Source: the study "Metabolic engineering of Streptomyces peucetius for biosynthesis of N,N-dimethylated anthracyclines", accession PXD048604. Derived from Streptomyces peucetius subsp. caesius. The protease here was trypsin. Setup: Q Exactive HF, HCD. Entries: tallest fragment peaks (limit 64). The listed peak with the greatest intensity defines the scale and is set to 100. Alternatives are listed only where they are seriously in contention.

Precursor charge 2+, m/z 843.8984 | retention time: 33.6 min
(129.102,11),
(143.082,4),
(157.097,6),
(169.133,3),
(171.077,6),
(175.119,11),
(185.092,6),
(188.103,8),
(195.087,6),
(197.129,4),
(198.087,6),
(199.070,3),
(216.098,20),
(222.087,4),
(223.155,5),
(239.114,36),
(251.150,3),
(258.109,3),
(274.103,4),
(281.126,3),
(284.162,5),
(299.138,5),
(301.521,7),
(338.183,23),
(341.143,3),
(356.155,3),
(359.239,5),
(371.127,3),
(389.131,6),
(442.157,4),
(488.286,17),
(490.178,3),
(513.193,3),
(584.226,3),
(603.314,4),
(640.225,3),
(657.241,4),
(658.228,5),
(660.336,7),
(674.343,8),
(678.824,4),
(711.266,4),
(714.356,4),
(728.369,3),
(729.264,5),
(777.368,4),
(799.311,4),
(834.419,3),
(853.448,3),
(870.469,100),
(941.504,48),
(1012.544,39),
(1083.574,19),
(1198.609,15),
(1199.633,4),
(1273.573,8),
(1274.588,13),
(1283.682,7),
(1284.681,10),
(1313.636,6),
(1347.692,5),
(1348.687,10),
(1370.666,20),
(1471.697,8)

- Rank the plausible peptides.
  NTTGDDAAAPVADEALR [0.99]

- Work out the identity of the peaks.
  143.08 int. AA
169.13 int. PV-CO
175.12 y1
188.10 a2
197.13 int. PV
198.09 b2-H2O
199.07 b2-NH3
216.10 b2
258.11 int. DAA
274.10 int. TGD
299.14 b3-H2O
356.16 b4-H2O
359.24 y3
389.13 int. TGDD
488.29 y4
603.31 y5
657.24 b7-H2O
658.23 b7-NH3
674.34 y6
729.26 b8-NH3
799.31 b9-H2O
853.45 y8-NH3
870.47 y8
941.50 y9
1012.54 y10
1083.57 y11
1198.61 y12
1313.64 y13
1370.67 y14
1471.70 y15

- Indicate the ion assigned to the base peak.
  The peak at m/z 870.469 comes from y8, that is, the last 8 residues (PVADEALR), charge 1+.

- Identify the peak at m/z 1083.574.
  mz=1083.574; ion=y11; description=the last 11 residues (AAAPVADEALR), charge 1+

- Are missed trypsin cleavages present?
  No site was missed.

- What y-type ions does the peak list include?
  y1, y3, y4, y5, y6, y8, y9, y10, y11, y12, y13, y14 and y15.